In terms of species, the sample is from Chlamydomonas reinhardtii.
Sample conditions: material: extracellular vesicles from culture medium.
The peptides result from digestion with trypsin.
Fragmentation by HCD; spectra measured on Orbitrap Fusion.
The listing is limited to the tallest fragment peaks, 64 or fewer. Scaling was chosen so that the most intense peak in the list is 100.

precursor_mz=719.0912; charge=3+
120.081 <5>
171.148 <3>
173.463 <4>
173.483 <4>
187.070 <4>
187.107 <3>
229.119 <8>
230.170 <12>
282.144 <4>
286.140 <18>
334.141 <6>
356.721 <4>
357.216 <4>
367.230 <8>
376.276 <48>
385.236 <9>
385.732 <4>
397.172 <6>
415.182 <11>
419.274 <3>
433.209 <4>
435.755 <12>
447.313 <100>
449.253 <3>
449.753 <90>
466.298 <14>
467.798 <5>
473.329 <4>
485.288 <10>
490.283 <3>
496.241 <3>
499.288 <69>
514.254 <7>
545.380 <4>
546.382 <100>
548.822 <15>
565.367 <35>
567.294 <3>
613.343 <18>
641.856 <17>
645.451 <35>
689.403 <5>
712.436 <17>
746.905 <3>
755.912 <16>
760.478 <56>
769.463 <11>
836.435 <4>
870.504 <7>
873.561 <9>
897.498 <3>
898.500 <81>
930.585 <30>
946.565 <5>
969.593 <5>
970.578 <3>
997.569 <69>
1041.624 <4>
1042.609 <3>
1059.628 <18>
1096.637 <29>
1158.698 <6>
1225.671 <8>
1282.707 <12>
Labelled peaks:
* 376.276 = y(1)
* 447.313 = y(2)
* 546.382 = y(3)
* 645.451 = y(4)
* 760.478 = y(5)
* 873.561 = y(6)
* 930.585 = y(7)
* 1059.628 = y(8)
* 1158.698 = y(9)
* 367.230 = b(1)
* 466.298 = b(2)
* 565.367 = b(3)
* 712.436 = b(4)
* 356.721 = b(4)^2
* 769.463 = b(5)
* 385.236 = b(5)^2
* 898.500 = b(6)
* 449.753 = b(6)^2
* 997.569 = b(7)
* 499.288 = b(7)^2
* 1096.637 = b(8)
* 548.822 = b(8)^2
* 1225.671 = b(9)
* 613.343 = b(9)^2
* 1282.707 = b(10)
* 641.856 = b(10)^2
* 755.912 = b(12)^2
* 1041.624 = y(8)-H2O
* 1042.609 = y(8)-NH3
* 490.283 = b(7)-H2O^2
* 746.905 = b(12)-H2O^2
* 870.504 = a(6)
* 187.070 = int GE
* 229.119 = int EV
* 286.140 = int GEV
* 334.141 = int FGE
* 415.182 = int EGLD
* 433.209 = int VFGE
* 120.081 = immonium F
* 230.170 = whole tag
Match: (tmt)-HVVFGEVVEGLDVVAK(tmt)
Certainty: 0.99
Alternative assignments: none in contention
PTMs: a TMT 6/10/11-plex tag on the N-terminus and a TMT 6/10/11-plex tag on K16
Calculated mass: 2154.2454 Da
Explained intensity: 90%
Bond coverage: 15 of 15
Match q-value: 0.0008
Protein match: Peptidyl-prolyl cis-trans isomerase (CHLRE_12g495951v5, A8JDL5)
Residues: 161-176
Protein's organism: Chlamydomonas reinhardtii
Measured neutral mass: 2154.252 Da